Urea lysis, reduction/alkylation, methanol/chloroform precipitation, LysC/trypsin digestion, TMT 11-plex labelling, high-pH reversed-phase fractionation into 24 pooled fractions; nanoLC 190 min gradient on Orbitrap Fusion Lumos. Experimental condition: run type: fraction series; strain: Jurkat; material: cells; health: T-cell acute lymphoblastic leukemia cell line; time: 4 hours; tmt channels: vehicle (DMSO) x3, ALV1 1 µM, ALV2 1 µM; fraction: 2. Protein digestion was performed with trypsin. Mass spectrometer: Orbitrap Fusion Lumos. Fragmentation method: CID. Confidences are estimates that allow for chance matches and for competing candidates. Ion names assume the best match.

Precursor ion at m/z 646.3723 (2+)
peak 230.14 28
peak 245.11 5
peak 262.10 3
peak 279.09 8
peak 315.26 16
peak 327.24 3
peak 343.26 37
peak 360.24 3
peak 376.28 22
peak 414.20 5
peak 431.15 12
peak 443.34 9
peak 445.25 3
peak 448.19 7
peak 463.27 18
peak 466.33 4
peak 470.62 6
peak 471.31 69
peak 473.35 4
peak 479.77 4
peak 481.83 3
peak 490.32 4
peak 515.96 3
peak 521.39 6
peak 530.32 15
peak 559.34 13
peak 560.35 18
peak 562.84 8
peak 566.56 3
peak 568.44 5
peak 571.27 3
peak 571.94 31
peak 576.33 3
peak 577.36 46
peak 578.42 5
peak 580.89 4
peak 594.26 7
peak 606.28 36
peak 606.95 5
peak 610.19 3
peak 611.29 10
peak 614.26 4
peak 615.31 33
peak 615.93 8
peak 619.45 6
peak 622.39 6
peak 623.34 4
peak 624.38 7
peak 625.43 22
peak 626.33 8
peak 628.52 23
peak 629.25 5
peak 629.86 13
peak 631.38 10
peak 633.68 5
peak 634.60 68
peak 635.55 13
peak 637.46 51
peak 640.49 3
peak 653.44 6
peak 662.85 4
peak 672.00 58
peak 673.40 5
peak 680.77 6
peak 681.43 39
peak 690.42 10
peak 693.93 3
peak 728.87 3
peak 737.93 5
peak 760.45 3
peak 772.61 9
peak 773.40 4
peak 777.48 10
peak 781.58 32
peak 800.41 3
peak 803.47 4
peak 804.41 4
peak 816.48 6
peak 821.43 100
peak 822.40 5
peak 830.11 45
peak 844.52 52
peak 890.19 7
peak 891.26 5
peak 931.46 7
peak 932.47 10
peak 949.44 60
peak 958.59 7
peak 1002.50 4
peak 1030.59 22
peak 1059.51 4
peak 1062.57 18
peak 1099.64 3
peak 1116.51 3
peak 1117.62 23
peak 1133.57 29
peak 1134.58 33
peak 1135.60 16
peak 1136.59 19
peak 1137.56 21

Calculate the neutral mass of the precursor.
The neutral mass is 1290.730 Da, from (m/z − 1.00728) × 2.

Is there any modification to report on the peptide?
Yes. Modification list: a TMT 6/10/11-plex tag on the N-terminus.

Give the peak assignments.
821.43: y6, 471.31: b2, 844.52: b5, 681.43: b4, 343.26: b1, 1117.62: b7, 1030.59: b6, 315.26: a1, 932.47: y7-NH3, 611.29: y4, 594.26: y4-NH3, 931.46: y7-H2O, 653.44: a4, 804.41: y6-NH3, 1099.64: b7-H2O

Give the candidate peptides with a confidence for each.
[+229.1629]-LQPIYWSR
Confidence: very strong, 99%